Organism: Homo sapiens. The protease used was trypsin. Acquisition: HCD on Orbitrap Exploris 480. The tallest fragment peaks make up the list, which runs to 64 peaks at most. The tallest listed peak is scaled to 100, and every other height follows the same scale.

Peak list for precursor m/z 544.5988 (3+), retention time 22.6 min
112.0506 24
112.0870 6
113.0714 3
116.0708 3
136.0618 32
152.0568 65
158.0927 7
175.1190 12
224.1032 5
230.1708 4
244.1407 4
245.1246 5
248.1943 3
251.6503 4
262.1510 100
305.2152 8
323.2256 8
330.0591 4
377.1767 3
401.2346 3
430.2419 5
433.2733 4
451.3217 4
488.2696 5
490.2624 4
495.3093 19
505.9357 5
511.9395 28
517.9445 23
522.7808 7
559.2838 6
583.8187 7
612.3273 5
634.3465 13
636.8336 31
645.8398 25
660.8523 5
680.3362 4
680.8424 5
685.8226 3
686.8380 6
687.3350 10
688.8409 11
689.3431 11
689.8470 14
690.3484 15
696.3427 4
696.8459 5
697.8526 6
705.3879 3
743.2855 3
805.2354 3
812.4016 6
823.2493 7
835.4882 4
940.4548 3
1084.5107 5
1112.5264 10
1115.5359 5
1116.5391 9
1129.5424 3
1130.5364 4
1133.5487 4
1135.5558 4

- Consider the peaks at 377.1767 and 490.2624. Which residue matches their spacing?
  The two peaks differ by 113.0857; this matches leucine or isoleucine (L/I), residue mass 113.0841.

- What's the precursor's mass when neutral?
  The neutral mass is 1630.775 Da, from (m/z − 1.00728) × 3.

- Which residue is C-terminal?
  The residue is arginine (R).

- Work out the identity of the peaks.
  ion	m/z
y2	262.15
b12-H3PO4²⁺	636.83
parent-H3PO4³⁺	511.94
b5	634.35
y1	175.12
intact tag	305.22
b10-H3PO4²⁺	522.78
y1-NH3	158.09
y5-H3PO4	559.28
imm. R-NH3	112.09
y2-NH3	245.12
b9²⁺	488.27
y4	490.26
b2	433.27
y2-H2O	244.14
b12²⁺	685.82
b6	705.39
y3	377.18

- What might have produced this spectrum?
  [+304.2071]-GASGGAGGRS[+79.9663]LDSR (99%)

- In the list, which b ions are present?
  b2, b5, b6, b9 and b12.

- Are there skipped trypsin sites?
  The sequence shows 1: after R9.

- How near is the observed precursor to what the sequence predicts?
  The calculated m/z is 544.5989, so the error is -0.2 ppm.

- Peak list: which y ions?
  y1, y2, y3 and y4.